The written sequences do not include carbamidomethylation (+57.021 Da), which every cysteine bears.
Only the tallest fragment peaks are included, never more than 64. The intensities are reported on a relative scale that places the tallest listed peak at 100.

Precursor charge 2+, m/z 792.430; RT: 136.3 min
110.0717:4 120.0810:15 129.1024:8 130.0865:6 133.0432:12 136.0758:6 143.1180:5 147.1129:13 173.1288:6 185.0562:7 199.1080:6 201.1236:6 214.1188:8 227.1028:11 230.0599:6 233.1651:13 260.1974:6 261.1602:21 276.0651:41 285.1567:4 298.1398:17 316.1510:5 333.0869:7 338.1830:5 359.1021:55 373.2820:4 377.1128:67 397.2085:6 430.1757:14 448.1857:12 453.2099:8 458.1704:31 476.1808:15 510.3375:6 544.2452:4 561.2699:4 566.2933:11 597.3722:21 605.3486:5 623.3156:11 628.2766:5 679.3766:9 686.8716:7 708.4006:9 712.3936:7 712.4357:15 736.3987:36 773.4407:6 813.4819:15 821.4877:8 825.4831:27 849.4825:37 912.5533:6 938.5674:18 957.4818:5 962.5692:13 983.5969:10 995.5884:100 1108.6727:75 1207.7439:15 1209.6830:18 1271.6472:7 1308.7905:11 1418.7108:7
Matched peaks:
* 147.1129 = y1 +K
* 260.1974 = y2 +I
* 373.2820 = y3 +L
* 510.3375 = y4 +H
* 597.3722 = y5 +S
* 712.3936 = y6 +D
* 825.4831 = y7 +L
* 938.5674 = y8 +L
* 995.5884 = y9 +G
* 1108.6727 = y10 +L
* 1207.7439 = y11 +V
* 1308.7905 = y12 +T
* 276.0651 = b2 +CD
* 377.1128 = b3 +T
* 476.1808 = b4 +V
* 129.1024 = y1-H2O
* 130.0865 = y1-NH3
* 359.1021 = b3-H2O
* 458.1704 = b4-H2O
* 628.2766 = b6-H2O
* 133.0432 = a1
* 448.1857 = a4
* 173.1288 = int. TV-CO
* 201.1236 = int. TV
* 298.1398 = int. DTV-H2O
* 316.1510 = int. DTV
* 338.1830 = int. SHL
* 453.2099 = int. LDSH
* 110.0717 = Imm-H
Likeliest peptide: CDTVLGLLDSHLIK
Confidence: firm, 99%
Backbone bonds with an ion: 12 of 13
From protein: 14-3-3 protein sigma (SFN, P31947)
Organism: Homo sapiens
Measured neutral mass: 1582.845 Da
Order taken from the database: C1-D2

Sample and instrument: Taxon: Homo sapiens. Recorded for this sample: material: stimulated saliva; extract: LysC and trypsin digest; method: nano-LC C18 reversed phase, Q Exactive HF, top12 DDA HCD. Fragmented by HCD.